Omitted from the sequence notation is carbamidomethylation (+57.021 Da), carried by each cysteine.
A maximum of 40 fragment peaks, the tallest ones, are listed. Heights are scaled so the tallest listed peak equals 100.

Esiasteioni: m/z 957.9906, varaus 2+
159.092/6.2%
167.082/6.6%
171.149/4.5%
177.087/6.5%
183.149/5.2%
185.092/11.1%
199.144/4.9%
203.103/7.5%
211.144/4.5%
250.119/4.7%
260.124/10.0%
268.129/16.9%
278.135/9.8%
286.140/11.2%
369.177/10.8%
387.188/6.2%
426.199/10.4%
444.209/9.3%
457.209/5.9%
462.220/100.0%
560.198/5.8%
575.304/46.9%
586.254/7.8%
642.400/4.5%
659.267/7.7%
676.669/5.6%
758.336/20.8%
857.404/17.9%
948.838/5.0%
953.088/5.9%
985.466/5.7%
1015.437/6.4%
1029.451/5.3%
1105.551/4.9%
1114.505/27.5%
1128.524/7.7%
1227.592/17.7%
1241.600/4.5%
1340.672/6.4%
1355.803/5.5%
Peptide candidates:
  VVWDEEVQELILPSTTG | firm, 99%
Modifications: none | Chemical formula: C86H135N19O30 | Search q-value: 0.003 | Protein: ATP synthase epsilon chain (atpC, P26533) | Species: Synechocystis sp. | Neutral mass: 1913.967 Da | Specificity: one end was not made by the enzyme | Stretches of unproven order: W3-E6, P13-S14, T16-G17
Matched peaks:
159.09: immonium W
167.08: internal PS-H2O
171.15: a2
177.09: y2
183.15: internal LP-CO
185.09: internal PS
199.14: b2
203.10: internal TT
211.14: internal LP
260.12: y3-H2O
268.13: internal PST-H2O
278.14: y3
286.14: internal PST
387.19: internal PSTT
444.21: y5-H2O
462.22: y5
560.20: internal WDEE
575.30: y6
758.34: b6
857.40: b7
985.47: b8
1114.51: b9
1227.59: b10
1340.67: b11

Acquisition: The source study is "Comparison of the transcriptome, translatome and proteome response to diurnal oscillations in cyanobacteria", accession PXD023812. Species: Synechocystis sp. PCC 6803 substr. GT-I. The sample: strain: PCC 6803 substrain GT-I; material: cells; medium: BG-11; setting: turbidostat photobioreactor, artificial day-night light regime, 7% CO2. The proteins were cleaved with trypsin. Acquired on Q Exactive HF with HCD.